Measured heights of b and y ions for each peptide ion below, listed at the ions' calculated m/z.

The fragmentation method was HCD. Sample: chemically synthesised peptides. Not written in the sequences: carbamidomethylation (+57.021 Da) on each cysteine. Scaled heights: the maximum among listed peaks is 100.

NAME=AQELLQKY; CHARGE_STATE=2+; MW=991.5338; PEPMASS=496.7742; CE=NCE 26
#;m/z;相対強度;帰属
1;182.081;15;y1
2;200.103;65;b2
3;310.176;29;y2
4;329.146;27;b3
5;332.705;1;y5++
6;397.226;1;y6++
7;406.237;3;b7++
8;438.235;15;y3
9;442.230;15;b4
10;461.256;7;y7++
11;551.319;25;y4
12;555.314;11;b5
13;664.403;29;y5
14;683.372;10;b6
15;793.445;100;y6
16;811.467;4;b7
17;921.504;2;y7
$$$$

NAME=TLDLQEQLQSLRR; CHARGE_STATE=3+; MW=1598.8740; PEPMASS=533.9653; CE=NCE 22
#;m/z;相対強度;帰属
1;215.139;13;b2
2;330.166;4;b3
3;386.743;1;y6++
4;443.250;1;b4
5;450.772;1;y7++
6;515.294;3;y8++
7;571.309;1;b5
8;579.323;8;y9++
9;635.865;9;y10++
10;693.378;100;y11++
11;749.920;4;y12++
$$$$

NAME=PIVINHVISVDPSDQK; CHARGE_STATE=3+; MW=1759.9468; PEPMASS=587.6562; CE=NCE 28
#;m/z;相対強度;帰属
1;147.113;14;y1
2;211.144;53;b2
3;275.171;16;y2
4;310.213;13;b3
5;337.703;100;b6++
6;387.237;79;b7++
7;438.209;4;y8++
8;443.779;20;b8++
9;487.295;24;b9++
10;537.340;9;b5
11;574.283;98;y5
12;594.343;29;b11++
13;612.815;8;y11++
14;669.836;11;y12++
15;674.398;38;b6
16;689.310;18;y6
17;726.378;21;y13++
18;743.899;6;b14++
19;773.467;14;b7
20;775.912;86;y14++
21;788.378;15;y7
22;832.454;19;y15++
23;875.411;51;y8
24;886.551;8;b8
25;988.495;61;y9
26;1087.563;8;y10
$$$$

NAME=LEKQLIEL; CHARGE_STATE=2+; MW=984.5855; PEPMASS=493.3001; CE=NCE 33
#;m/z;相対強度;帰属
1;132.102;69;y1
2;243.134;100;b2
3;261.145;9;y2
4;306.689;4;b5++
5;371.229;9;b3
6;499.287;29;b4
7;612.372;52;b5
8;725.456;18;b6
9;743.466;16;y6
10;854.498;9;b7
11;872.509;7;y7
$$$$